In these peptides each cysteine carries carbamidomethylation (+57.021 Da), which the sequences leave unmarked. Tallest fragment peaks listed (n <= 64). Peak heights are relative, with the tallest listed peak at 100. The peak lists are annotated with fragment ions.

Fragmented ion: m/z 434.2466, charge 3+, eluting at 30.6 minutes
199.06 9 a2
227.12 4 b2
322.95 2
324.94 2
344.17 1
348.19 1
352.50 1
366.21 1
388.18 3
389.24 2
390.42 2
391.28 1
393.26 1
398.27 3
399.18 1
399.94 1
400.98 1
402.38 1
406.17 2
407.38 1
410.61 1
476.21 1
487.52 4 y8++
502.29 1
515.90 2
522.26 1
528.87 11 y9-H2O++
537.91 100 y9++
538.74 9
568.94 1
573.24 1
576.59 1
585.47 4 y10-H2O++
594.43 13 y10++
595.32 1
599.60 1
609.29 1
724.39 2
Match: IITVEKDHFAK
Confidence: strong, 90%
Also possible: none
Monoisotopic mass: 1299.7187 Da | Precursor mass error: -0.5 ppm | Cleavages seen: 3 of 10 | Protein's organism: Trypanosoma cruzi | Neutral mass: 1299.718 Da | Order not shown by the fragments: V4-K11

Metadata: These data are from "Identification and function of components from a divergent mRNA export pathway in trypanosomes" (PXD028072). Organism(s): Trypanosoma cruzi Dm28c. Conditions of this sample: strain: Dm28c; treatment: pull-down bait TcSub2. Protease for the digest: trypsin. For these measurements the instrument was LTQ Orbitrap XL ETD. Fragment tolerance: 0.5 m/z.